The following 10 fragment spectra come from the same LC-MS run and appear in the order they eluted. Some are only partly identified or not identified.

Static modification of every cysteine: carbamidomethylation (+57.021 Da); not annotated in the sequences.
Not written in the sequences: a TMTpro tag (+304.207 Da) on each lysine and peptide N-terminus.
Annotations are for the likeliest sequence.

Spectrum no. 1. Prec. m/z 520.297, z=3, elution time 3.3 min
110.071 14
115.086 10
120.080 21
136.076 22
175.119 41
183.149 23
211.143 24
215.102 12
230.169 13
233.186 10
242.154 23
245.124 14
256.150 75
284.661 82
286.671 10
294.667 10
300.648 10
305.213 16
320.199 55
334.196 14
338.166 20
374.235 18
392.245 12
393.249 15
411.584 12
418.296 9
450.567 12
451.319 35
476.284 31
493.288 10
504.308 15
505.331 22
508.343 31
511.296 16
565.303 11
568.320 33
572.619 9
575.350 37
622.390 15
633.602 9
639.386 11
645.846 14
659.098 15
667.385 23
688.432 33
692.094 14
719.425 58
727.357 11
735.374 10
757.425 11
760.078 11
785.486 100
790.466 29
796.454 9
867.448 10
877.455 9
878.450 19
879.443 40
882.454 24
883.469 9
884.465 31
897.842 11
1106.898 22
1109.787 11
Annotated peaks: Imm-H 110.071 | y1 175.119 | y2-NH3 245.124 | b2-H2O++ 300.648 | cleaved tag 305.213 | b3++ 338.166 | y7++ 393.249 | y4 476.284 | y5 575.350 | y6 688.432 | y7 785.486
Possible identities: {"CH(ox)GVPLVTISR": "55%"}

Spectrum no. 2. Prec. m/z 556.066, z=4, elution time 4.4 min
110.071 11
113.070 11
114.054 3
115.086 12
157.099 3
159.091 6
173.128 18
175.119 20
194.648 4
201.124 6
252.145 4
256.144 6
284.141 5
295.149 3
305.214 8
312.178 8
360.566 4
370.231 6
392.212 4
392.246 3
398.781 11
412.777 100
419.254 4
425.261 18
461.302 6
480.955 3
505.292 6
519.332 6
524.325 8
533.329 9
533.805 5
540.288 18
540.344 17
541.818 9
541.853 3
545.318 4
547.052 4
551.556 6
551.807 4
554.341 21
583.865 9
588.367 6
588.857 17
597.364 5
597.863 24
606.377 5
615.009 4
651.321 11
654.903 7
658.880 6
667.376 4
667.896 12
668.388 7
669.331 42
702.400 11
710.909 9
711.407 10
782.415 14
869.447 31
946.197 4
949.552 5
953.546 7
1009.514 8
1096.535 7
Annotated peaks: Imm-H 110.071 | Imm-W 159.091 | int(SI-CO) 173.128 | y1 175.119 | int(SI) 201.124 | int(PW-CO) 256.144 | int(PW) 284.141 | y2-NH3 295.149 | cleaved tag 305.214 | y2 312.178 | b1 392.246 | b2++ 412.777 | y3 425.261 | b3++ 461.302 | y4 540.288 | b4++ 554.341 | b5-H2O++ 588.857 | b5++ 597.863 | y5-H2O 651.321 | y5 669.331 | b7-NH3++ 710.909 | b7-NH3++ M+1 711.407 | y6 782.415 | y7 869.447
Possible identities: {"SKPWSRSIEDLHR via the M+2 peak": "90%"}
PTMs: only the fixed ones | Calculated monoisotopic mass: 2218.2468 Da | Source protein: Formin-like protein 2 (FMNL2, Q96PY5) | Taxon: Homo sapiens

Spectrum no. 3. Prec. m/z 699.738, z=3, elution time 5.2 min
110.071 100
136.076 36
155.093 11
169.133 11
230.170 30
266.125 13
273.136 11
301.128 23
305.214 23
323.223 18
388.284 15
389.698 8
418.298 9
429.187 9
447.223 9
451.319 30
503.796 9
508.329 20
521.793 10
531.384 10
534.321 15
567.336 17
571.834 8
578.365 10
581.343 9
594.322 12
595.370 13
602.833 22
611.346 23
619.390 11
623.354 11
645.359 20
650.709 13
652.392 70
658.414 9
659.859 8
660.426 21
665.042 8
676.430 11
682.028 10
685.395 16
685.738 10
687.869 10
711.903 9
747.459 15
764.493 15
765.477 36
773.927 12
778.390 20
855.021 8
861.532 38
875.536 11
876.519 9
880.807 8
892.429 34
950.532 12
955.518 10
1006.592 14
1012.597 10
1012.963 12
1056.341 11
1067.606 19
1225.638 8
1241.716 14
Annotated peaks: Imm-H 110.071 | Imm-Y 136.076 | cleaved tag 305.214 | b1 418.298 | int(YHQ) 429.187 | y1 451.319 | b2 531.384 | b7-NH3++ 594.322 | y3 595.370 | b7++ 602.833 | y4 652.392 | b3 660.426 | b4 747.459 | y5 765.477 | y6-H2O 875.536 | y6-NH3 876.519 | y7-H2O 1012.597 | b6 1067.606
Possible identities: {"LLESR(cit)YHQIGSGK": "90%"}
PTMs: citrullination on R5 | Calculated monoisotopic mass: 2096.1875 Da | Source protein: Heterogeneous nuclear ribonucleoprotein D-like (HNRNPDL, O14979) | Taxon: Homo sapiens

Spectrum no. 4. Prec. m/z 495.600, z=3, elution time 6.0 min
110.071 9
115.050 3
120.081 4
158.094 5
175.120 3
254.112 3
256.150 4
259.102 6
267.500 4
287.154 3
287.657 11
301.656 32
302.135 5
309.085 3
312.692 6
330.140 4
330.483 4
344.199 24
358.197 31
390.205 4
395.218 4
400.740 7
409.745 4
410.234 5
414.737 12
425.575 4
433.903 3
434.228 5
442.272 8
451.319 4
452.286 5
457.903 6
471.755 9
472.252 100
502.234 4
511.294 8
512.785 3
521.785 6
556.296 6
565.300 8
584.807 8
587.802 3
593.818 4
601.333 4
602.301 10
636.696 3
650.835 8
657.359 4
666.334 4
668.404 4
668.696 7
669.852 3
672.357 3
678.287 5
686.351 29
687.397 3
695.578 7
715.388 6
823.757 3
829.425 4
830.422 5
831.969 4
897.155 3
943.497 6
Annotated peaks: nothing assigned
Possible identities: no reliable match

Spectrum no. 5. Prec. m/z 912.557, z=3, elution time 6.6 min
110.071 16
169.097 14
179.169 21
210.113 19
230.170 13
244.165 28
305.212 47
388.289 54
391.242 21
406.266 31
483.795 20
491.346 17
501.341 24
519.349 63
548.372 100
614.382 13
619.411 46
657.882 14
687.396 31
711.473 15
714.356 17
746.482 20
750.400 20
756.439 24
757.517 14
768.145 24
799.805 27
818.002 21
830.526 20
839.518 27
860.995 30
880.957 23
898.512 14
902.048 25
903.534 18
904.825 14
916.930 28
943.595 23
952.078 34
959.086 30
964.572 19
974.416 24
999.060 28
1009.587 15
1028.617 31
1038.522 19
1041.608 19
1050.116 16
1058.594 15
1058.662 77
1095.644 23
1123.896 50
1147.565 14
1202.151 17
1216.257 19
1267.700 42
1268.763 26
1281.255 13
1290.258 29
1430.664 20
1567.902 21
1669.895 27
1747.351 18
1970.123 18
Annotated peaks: b1 406.266 | a2 491.346 | b2-H2O 501.341 | b2 519.349 | y2 548.372 | y3 619.411 | b4-H2O 711.473 | b5 830.526 | y7-H2O 943.595 | y8-NH3 1041.608 | b14-NH3++ 1050.116 | y8 1058.662
Possible identities: {"TIPITREEKPAVTAAPK via the M+1 peak": "15%", "TIPITR(cit)EEKPAVTAAPK": "15%"}
The 1 Da shift has two readings: isotope or deamidation.

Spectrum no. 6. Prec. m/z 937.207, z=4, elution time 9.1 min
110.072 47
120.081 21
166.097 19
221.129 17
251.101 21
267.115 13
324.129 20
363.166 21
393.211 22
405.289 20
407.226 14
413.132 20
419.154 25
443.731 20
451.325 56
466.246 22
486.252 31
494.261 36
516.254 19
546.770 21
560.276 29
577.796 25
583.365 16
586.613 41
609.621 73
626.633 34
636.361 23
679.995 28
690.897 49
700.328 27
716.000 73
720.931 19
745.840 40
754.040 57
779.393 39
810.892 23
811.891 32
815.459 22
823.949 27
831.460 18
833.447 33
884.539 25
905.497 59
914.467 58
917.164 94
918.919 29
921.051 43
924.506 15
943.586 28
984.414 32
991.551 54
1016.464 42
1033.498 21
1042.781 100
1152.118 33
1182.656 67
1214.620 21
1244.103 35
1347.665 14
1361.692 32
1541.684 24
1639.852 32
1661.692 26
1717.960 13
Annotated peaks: nothing assigned
Possible identities: unassigned

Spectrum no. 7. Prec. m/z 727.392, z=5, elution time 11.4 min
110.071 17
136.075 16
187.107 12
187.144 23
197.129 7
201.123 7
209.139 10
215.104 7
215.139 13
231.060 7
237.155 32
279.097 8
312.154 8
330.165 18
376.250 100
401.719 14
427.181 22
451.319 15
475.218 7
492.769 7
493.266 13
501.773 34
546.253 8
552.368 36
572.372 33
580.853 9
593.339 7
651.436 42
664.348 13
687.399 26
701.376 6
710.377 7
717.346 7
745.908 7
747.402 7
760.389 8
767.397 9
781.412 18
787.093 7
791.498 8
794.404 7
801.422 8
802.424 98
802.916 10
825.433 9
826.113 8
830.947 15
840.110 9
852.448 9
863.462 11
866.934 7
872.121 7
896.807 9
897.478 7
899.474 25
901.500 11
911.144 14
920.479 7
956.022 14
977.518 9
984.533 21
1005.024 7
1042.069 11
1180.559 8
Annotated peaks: Imm-H 110.071 | Imm-Y 136.075 | int(VD-CO) 187.107 | int(TL-CO) 187.144 | int(PV) 197.129 | int(VT) 201.123 | int(VD) 215.104 | int(TL) 215.139 | int(DD) 231.060 | int(DY) 279.097 | int(PVD) 312.154 | int(TLD) 330.165 | b1 376.250 | int(PVDD) 427.181 | y1 451.319 | y2 552.368 | b3 572.372 | y3 651.436 | b4 687.399 | b5 802.424 | b6 901.500 | y13++ 920.479 | b7-H2O 984.533
Possible identities: {"APVDDVTLDYLTALHVAAHCGHYRVTK via the M+2 peak": "90%"}
PTMs: only the fixed ones | Calculated monoisotopic mass: 3629.9274 Da | Source protein: Ankyrin-2 (ANK2, Q01484) | Taxon: Homo sapiens

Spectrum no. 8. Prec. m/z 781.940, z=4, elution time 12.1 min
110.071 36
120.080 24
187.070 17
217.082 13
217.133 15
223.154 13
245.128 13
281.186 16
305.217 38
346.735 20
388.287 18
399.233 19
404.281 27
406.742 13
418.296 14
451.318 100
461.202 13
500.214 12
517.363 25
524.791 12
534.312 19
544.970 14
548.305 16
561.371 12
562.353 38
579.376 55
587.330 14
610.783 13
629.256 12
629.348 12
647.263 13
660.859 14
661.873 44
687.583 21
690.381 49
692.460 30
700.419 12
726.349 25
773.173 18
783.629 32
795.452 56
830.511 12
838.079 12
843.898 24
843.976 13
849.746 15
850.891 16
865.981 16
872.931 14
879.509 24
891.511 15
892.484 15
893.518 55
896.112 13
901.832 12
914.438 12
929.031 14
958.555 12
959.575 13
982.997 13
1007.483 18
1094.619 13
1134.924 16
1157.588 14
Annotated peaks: Imm-H 110.071 | Imm-F 120.080 | int(GE) 187.070 | int(TN(deam)) 217.082 | int(PF-CO) 217.133 | int(PF) 245.128 | y3++ 346.735 | b1 404.281 | y1 451.318 | int(PFTN(deam)) 461.202 | b2 517.363 | b7++ 548.305 | y2-NH3 562.353 | y2 579.376 | int(PFTN(deam)GE) 647.263 | y9-H2O++ 660.859 | b9++ 661.873 | b10++ 690.381 | y3 692.460 | b12++ 795.452 | b13++ 843.976 | y14-H2O++ 892.484 | b14++ 893.518 | b6 958.555
Possible identities: {"VIPSQEHLNGPLPVPFTN(deam)GEIQK via the M+1 peak": "90%"}
PTMs: deamidation on N18 | Calculated monoisotopic mass: 3122.7261 Da | Source protein: Na(+)/H(+) exchange regulatory cofactor NHE-RF1 (NHERF1, O14745) | Taxon: Homo sapiens

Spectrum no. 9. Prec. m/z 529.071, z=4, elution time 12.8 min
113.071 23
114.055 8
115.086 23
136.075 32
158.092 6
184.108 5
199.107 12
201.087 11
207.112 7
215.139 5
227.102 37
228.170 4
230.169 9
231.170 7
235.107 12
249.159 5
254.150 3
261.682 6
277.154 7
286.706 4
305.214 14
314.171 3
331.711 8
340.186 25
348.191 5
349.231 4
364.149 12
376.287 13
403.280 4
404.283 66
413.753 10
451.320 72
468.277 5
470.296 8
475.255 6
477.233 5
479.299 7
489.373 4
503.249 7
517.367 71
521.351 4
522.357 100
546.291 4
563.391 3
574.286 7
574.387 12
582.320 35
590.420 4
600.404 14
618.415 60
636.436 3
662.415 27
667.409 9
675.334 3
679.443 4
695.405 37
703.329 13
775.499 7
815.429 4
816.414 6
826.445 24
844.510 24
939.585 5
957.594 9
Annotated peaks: Imm-Y 136.075 | int(TP) 199.107 | int(AE) 201.087 | int(YA-CO) 207.112 | int(LT) 215.139 | int(PE) 227.102 | int(YA) 235.107 | int(LY-CO) 249.159 | y2++ 261.682 | int(LY) 277.154 | cleaved tag 305.214 | int(AEL) 314.171 | int(PEL) 340.186 | int(LYA) 348.191 | int(YAE) 364.149 | a1 376.287 | b1 404.283 | y1 451.320 | int(ELYA) 477.233 | a2 489.373 | int(PELY) 503.249 | b2 517.367 | y2 522.357 | int(PELYA) 574.286 | a3 590.420 | b3-H2O 600.404 | b3 618.415 | int(PELYAE) 703.329 | b5 844.510 | b6-H2O 939.585 | b6 957.594
Possible identities: {"VLTPELYAELRAK via the M+2 peak": "90%"}
PTMs: only the fixed ones | Calculated monoisotopic mass: 2110.2647 Da | Source protein: Creatine kinase B-type (CKB, P12277) | Taxon: Homo sapiens

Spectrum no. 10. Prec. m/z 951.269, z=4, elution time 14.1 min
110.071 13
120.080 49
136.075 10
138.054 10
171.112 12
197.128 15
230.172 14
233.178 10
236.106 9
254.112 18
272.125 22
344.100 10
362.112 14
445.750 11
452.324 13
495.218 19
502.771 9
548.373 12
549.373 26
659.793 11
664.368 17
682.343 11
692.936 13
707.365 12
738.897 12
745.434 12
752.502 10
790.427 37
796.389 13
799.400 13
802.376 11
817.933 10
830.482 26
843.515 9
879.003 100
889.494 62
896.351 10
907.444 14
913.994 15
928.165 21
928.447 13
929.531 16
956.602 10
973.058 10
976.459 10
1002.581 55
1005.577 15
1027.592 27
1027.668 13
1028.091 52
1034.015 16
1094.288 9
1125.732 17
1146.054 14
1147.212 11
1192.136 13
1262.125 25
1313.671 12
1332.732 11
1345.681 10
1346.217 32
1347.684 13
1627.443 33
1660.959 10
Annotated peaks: Imm-H 110.071 | int(SPS-H2O) 254.112 | int(SPS) 272.125 | int(CNS-H2O) 344.100 | int(CNS) 362.112 | int(PPGQD) 495.218 | b5 790.427 | y15++ 830.482 | y16++ 879.003 | b6 889.494 | y17++ 929.531 | b7 1002.581 | y19++ 1027.592 | y19++ M+1 1028.091 | y10 1125.732 | b10-H2O 1345.681
Possible identities: {"VEGEAVICNSPSSIPVTPPGQDHVAVTIQLLLR via the M+1 peak": "90%"}
PTMs: only the fixed ones | Calculated monoisotopic mass: 3800.0467 Da | Source protein: Plexin-B2 (PLXNB2, O15031) | Taxon: Homo sapiens

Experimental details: The sample was taken from Homo sapiens. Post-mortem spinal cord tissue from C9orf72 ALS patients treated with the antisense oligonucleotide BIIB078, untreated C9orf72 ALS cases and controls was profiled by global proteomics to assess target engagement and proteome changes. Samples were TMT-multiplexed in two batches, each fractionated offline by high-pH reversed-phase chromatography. Recorded for this sample: run type: fraction series; material: spinal cord tissue; extract: high-pH reversed-phase peptide fraction; fraction: 05. Protease: trypsin. MS instrument: Orbitrap Astral | fragmentation: HCD.